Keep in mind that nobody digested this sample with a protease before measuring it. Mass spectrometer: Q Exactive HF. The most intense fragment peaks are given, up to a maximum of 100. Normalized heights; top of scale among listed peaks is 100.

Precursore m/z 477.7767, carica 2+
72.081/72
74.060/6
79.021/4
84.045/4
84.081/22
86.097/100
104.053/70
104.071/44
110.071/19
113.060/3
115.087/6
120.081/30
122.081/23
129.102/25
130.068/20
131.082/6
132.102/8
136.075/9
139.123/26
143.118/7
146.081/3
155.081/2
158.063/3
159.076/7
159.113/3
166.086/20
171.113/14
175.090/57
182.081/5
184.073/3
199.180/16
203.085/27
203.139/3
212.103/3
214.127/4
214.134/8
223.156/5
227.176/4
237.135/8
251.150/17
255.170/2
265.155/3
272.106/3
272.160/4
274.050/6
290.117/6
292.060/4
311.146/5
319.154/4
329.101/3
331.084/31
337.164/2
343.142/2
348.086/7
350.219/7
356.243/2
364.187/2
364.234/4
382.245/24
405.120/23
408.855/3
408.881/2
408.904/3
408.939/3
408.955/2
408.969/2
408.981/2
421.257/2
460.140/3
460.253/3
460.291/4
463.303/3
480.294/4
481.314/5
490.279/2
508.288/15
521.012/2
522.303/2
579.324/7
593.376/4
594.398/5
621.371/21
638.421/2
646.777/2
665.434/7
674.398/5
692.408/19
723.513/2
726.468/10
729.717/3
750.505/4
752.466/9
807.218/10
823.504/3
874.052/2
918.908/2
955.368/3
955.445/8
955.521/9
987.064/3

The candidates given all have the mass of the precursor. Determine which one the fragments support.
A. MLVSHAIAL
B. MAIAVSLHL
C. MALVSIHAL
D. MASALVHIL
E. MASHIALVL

Choice D (MASALVHIL).

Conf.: 0.99
Ion assignments:
| m/z | ion |
|---|---|
| 72.081 | immonium V |
| 86.097 | immonium L/I |
| 104.053 | immonium M |
| 110.071 | immonium H |
| 132.102 | y1 |
| 175.090 | a2 |
| 203.085 | b2 |
| 227.176 | y2-H2O |
| 272.106 | b3-H2O |
| 272.160 | int(SAL) |
| 290.117 | b3 |
| 343.142 | b4-H2O |
| 350.219 | int(LVH) |
| 364.234 | y3-H2O |
| 382.245 | y3 |
| 421.257 | int(ALVH) |
| 463.303 | y4-H2O |
| 481.314 | y4 |
| 594.398 | y5 |
| 665.434 | y6 |
| 752.466 | y7 |
| 823.504 | y8 |